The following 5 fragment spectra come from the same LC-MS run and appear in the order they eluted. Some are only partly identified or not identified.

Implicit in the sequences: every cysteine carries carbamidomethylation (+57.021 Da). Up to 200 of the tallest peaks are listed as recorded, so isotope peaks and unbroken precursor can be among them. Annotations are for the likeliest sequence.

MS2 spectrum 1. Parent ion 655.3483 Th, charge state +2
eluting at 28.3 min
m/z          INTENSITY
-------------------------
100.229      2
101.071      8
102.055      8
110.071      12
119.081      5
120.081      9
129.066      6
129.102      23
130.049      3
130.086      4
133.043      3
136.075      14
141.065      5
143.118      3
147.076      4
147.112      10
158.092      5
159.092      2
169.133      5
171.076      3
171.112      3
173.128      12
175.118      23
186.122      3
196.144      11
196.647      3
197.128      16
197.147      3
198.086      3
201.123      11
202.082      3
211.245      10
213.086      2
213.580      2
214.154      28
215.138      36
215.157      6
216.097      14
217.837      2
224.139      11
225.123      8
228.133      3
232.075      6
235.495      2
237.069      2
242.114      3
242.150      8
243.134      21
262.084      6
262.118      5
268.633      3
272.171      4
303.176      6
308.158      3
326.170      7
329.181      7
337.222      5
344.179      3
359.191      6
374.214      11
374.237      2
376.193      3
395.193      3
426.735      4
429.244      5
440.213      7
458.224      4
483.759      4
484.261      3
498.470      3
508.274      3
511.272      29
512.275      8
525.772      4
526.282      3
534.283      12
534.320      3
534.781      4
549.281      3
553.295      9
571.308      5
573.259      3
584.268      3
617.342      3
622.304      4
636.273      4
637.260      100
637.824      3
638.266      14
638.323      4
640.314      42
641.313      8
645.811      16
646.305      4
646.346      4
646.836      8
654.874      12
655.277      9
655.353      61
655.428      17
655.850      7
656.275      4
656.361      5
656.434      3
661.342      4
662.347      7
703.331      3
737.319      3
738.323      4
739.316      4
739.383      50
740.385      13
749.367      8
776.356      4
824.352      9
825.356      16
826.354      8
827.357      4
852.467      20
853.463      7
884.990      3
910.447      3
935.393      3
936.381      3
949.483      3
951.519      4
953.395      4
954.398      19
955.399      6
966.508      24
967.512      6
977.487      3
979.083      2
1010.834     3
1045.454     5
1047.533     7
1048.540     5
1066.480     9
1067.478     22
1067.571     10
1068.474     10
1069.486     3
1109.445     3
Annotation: nothing assigned
Candidates: unassigned

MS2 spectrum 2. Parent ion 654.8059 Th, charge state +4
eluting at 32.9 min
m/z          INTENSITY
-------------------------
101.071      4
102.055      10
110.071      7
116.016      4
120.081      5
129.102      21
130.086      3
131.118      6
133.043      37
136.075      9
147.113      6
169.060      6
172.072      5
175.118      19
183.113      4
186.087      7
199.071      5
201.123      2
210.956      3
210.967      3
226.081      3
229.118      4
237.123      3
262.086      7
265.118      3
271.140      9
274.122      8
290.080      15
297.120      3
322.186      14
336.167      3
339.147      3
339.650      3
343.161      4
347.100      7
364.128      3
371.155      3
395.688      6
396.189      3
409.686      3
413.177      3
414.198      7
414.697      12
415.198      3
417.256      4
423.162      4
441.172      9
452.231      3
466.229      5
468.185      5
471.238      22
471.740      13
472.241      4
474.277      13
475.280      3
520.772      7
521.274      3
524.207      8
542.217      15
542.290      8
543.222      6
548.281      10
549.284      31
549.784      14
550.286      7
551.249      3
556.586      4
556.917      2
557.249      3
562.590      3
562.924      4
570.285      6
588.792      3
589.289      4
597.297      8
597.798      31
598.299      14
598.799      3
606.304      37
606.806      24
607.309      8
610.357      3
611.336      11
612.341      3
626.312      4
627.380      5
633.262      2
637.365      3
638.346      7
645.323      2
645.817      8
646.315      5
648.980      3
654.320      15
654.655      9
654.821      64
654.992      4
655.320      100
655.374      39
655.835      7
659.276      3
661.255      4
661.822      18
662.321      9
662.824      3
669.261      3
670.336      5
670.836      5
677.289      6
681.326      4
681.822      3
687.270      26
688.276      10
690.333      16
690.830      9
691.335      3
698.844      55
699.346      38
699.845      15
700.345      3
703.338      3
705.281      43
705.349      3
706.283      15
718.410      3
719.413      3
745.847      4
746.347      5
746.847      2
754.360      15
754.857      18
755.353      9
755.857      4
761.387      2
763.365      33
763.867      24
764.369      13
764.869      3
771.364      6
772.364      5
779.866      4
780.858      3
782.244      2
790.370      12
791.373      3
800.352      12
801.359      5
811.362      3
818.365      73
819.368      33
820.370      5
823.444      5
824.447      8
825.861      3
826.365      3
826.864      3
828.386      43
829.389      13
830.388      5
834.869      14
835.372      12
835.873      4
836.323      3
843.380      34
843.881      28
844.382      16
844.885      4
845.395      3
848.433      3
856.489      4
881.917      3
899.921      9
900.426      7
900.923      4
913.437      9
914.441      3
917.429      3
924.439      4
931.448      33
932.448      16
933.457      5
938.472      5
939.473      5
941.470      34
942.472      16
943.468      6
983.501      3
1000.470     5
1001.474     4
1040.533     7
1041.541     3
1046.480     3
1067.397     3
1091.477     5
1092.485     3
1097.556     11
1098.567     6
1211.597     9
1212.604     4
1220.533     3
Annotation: nothing assigned
Candidates: no confident match

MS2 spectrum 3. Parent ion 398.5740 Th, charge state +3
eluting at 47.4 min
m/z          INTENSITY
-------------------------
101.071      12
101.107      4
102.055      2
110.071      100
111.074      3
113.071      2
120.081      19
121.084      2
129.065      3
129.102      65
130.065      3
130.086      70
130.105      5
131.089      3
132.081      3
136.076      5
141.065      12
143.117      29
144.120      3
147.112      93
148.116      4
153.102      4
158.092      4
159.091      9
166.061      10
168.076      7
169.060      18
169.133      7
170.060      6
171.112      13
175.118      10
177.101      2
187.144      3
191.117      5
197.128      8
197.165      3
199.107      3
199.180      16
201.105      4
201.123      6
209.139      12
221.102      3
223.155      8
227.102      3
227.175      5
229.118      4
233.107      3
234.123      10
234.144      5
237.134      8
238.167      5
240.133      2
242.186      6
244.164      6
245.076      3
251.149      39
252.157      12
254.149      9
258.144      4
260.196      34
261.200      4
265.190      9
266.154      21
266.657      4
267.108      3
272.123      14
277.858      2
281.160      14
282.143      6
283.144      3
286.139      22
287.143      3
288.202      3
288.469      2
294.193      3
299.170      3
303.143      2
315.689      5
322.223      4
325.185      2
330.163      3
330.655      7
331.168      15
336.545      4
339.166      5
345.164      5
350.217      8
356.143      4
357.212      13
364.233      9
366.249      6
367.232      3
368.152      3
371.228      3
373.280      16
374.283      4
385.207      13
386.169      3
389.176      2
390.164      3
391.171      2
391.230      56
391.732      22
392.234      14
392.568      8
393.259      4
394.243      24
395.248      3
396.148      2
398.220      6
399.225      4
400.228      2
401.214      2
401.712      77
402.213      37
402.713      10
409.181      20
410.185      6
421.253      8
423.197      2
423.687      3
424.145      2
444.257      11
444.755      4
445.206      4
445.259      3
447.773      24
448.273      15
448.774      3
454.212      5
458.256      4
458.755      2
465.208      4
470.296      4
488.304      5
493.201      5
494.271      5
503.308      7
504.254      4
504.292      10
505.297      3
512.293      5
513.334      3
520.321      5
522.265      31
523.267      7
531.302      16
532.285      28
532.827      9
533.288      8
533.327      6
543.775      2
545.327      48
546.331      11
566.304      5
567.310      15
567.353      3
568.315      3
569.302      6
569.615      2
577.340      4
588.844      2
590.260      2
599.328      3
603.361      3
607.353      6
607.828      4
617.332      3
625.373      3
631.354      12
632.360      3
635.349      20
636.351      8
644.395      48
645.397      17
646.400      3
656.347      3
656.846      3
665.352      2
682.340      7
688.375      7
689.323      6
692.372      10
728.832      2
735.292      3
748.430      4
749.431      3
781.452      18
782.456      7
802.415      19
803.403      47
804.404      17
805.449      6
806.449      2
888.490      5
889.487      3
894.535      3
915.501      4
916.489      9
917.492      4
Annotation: 110.071 -> Imm-H, 147.112 -> y1+, 401.712 -> b8-H2O++, 130.086 -> y1-NH3+, 129.102 -> y1-H2O+, 391.230 -> y7++, 545.327 -> y5+, 644.395 -> y6+, 803.403 -> b8-NH3+, 251.149 -> int. LH, 402.213 -> b8-H2O++ isotope, 260.196 -> y2+, 143.117 -> int. GL-CO, 532.285 -> b5-NH3+, 447.773 -> y8++, 394.243 -> b4-H2O+, 391.732 -> y7++ isotope, 286.139 -> int. GDI, 266.154 -> b5-H2O++, 409.181 -> int. HVGD, 802.415 -> b8-H2O+, 781.452 -> y7+, 169.060 -> b2-NH3+, 804.404 -> b8-NH3+ isotope, 645.397 -> y6+ isotope, 199.180 -> int. LL-CO, 373.280 -> y3+, 531.302 -> b5-H2O+, 448.273 -> y8++ isotope, 392.234 -> y7++ 2nd isotope, 272.123 -> int. VGD, 281.160 -> b3-H2O+, 171.112 -> int. GL, 385.207 -> int. VGDI, 101.071 -> a1+, 631.354 -> b6-NH3+, 209.139 -> int. HV-CO, 546.331 -> y5+ isotope, 402.713 -> b8-H2O++ 2nd isotope, 532.827 -> y10++, 916.489 -> b9-NH3+, 364.233 -> int. LLH, 237.134 -> int. HV, 223.155 -> int. LH-CO, 421.253 -> int. GLLH, 350.217 -> int. LHV, 533.288 -> b5-NH3+ isotope, 688.375 -> b7-NH3+, 782.456 -> y7+ isotope, 168.076 -> b2-H2O+, 201.123 -> int. DI-CO, 410.185 -> int. HVGD isotope, 533.327 -> y10++ isotope, 282.143 -> b3-NH3+, 242.186 -> y2-H2O+, 227.175 -> int. LL, 130.105 -> y1-H2O+ isotope, 488.304 -> y4+, 315.689 -> b6-H2O++, 229.118 -> int. DI, 261.200 -> y2+ isotope, 917.492 -> b9-NH3+ isotope, 101.107 -> Imm-K, 458.256 -> b9-H2O++, 148.116 -> y1+ isotope, 266.657 -> b5-H2O++ isotope, 399.225 -> int. GDII, 470.296 -> y4-H2O+, 158.092 -> a2+, 915.501 -> b9-H2O+, 374.283 -> y3+ isotope, 336.545 -> y9+++, 287.143 -> int. GDI isotope, 646.400 -> y6+ 2nd isotope, 131.089 -> y1-NH3+ isotope, 894.535 -> y8+, 395.248 -> b4-H2O+ isotope, 632.360 -> b6-NH3+ isotope, 187.144 -> y3++, 111.074 -> Imm-H isotope, 448.774 -> y8++ 2nd isotope, 144.120 -> int. GL-CO isotope, 299.170 -> b3+, 458.755 -> b9-H2O++ isotope, 400.228 -> int. GDII isotope
Candidates:
1. QGLLHVGDIIK as its M+1 isotope (confidence 0.90)

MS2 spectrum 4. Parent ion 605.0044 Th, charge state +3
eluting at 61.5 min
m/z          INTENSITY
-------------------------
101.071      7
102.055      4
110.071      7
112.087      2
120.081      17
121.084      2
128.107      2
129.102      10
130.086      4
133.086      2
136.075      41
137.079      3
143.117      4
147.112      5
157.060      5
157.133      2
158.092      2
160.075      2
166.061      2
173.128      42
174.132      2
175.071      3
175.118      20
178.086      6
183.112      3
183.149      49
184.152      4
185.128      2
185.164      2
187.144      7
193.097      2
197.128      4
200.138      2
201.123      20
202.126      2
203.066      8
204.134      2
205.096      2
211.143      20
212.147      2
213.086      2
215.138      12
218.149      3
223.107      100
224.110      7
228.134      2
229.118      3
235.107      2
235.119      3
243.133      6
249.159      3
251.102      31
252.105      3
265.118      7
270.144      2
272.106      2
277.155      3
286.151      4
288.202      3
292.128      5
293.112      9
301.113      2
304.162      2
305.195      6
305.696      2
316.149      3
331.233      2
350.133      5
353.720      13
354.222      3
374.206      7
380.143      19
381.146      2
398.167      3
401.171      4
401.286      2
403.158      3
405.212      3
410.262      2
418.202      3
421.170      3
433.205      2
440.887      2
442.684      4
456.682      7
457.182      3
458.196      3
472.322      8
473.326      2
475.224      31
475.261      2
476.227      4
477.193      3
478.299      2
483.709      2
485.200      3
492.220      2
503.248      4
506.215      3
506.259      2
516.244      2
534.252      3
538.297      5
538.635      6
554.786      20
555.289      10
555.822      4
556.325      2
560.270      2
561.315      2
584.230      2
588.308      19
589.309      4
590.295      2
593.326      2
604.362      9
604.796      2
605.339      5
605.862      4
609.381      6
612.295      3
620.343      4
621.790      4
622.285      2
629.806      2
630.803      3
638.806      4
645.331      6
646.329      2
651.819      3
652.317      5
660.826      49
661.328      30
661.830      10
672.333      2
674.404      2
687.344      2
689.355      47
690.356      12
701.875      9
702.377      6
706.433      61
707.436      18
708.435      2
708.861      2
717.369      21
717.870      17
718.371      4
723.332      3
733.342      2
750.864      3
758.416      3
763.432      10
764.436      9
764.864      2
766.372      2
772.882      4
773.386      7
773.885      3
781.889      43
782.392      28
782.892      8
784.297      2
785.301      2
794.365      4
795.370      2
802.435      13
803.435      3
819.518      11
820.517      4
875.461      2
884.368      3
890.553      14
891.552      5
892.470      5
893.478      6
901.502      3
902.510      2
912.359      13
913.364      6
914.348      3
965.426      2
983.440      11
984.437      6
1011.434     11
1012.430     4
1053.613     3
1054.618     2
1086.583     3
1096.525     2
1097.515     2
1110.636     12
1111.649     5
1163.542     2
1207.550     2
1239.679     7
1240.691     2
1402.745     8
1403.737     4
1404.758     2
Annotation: nothing assigned
Candidates: unassigned

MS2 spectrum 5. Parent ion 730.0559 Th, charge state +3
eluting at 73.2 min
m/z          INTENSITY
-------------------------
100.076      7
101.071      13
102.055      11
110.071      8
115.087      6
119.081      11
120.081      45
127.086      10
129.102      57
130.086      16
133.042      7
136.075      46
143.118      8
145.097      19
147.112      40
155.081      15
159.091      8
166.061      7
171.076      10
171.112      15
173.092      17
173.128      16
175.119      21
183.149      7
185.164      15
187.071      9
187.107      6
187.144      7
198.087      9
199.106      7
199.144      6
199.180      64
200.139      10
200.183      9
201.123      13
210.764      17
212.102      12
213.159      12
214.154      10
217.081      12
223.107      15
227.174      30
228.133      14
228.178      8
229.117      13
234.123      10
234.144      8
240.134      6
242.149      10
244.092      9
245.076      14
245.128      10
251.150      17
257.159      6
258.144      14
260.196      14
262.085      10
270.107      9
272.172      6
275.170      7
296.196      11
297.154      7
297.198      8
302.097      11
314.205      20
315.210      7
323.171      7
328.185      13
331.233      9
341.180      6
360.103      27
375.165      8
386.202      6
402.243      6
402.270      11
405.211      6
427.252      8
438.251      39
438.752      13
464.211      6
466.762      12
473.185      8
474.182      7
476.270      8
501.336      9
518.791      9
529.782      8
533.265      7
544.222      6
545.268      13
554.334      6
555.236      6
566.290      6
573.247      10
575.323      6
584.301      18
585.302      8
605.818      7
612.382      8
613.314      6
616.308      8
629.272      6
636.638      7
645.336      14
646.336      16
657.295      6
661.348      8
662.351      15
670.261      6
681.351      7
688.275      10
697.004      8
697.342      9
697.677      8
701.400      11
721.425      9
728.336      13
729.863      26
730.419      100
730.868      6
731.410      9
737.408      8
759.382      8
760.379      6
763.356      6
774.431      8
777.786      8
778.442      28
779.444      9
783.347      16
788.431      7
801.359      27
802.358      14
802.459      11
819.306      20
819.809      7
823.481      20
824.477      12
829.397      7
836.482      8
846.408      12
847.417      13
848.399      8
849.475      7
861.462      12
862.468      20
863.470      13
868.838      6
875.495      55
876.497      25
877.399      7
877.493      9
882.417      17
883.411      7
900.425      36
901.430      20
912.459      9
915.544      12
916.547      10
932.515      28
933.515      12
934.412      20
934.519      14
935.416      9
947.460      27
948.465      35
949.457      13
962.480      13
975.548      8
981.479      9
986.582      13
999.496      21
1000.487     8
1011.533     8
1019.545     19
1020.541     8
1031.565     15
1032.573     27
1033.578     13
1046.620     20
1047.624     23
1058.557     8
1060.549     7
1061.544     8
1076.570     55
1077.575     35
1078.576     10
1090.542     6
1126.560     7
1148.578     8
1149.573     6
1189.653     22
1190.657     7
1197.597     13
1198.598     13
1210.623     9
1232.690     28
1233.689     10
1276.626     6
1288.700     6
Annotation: nothing assigned
Candidates: no reliable match

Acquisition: This sample is of Actinia fragacea origin. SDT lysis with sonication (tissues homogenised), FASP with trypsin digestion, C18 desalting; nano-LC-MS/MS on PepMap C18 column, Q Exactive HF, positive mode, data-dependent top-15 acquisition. Sample conditions: material: nematocysts; extract: SDT buffer protein extract, trypsin digest. Enzyme used for proteolysis: trypsin. MS used: Q Exactive HF.